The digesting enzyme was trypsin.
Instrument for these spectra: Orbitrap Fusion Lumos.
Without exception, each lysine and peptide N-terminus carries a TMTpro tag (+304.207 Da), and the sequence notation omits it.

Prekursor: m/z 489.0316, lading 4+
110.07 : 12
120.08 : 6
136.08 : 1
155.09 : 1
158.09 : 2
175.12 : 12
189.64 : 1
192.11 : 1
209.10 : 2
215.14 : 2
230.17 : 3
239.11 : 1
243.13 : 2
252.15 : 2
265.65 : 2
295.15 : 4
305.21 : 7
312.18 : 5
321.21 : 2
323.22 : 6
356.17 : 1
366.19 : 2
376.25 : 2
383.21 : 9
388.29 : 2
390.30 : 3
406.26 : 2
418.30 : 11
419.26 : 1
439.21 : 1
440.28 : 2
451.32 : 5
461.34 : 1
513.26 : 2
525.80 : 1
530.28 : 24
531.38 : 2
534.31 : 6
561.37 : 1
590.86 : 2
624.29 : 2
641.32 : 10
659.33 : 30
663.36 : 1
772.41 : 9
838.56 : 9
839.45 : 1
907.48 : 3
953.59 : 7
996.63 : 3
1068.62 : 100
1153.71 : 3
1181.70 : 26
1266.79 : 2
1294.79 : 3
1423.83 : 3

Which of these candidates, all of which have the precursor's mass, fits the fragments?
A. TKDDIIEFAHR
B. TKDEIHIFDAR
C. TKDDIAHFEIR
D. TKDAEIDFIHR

Answer: A

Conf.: very strong, 99%
Ions assigned: immonium H at 110.07, immonium F at 120.08, y1-NH3 at 158.09, y1 at 175.12, y3 2+ at 192.11, int(AH) at 209.10, int(IE-CO) at 215.14, int(IE) at 243.13, y4 2+ at 265.65, y2-NH3 at 295.15, whole tag at 305.21, y2 at 312.18, int(FAH) at 356.17, y3-NH3 at 366.19, y3 at 383.21, b1 at 406.26, y4-NH3 at 513.26, b4-H2O 2+ at 525.80, y4 at 530.28, y5-H2O at 641.32, y5 at 659.33, int(KDD) at 663.36, y6 at 772.41, b2 at 838.56, b3 at 953.59, b4 at 1068.62, a5 at 1153.71, b5 at 1181.70, a6 at 1266.79, b6 at 1294.79, b7 at 1423.83